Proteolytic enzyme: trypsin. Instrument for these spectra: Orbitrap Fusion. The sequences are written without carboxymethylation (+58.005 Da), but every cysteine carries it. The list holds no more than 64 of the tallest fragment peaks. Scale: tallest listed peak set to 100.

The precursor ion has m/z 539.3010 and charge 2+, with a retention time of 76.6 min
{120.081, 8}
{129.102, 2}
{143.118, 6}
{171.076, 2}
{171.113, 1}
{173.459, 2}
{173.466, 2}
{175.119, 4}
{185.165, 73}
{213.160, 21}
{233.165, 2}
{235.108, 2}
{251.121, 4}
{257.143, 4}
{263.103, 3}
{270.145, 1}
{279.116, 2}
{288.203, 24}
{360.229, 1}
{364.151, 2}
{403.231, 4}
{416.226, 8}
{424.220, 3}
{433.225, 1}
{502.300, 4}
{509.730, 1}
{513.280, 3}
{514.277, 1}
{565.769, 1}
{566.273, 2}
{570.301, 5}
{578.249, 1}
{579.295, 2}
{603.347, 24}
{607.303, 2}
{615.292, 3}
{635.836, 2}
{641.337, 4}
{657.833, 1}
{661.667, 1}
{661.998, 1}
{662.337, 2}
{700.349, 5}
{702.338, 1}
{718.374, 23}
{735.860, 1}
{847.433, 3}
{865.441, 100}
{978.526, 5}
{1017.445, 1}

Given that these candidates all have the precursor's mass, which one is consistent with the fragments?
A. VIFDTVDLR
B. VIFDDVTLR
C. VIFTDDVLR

Answer: A
For the b and y ions, the match counts are 11 for A, 9 for B and 9 for C.

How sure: high, 99%
Marked peaks:
865.441 y7
185.165 a2
288.203 y2
603.347 y5
718.374 y6
213.160 b2
120.081 immonium F
978.526 y8
175.119 y1
403.231 y3
502.300 y4
263.103 int FD
424.220 y7-H2O^2
847.433 y7-H2O
235.108 int FD-CO
364.151 int FDT
433.225 y7^2
360.229 b3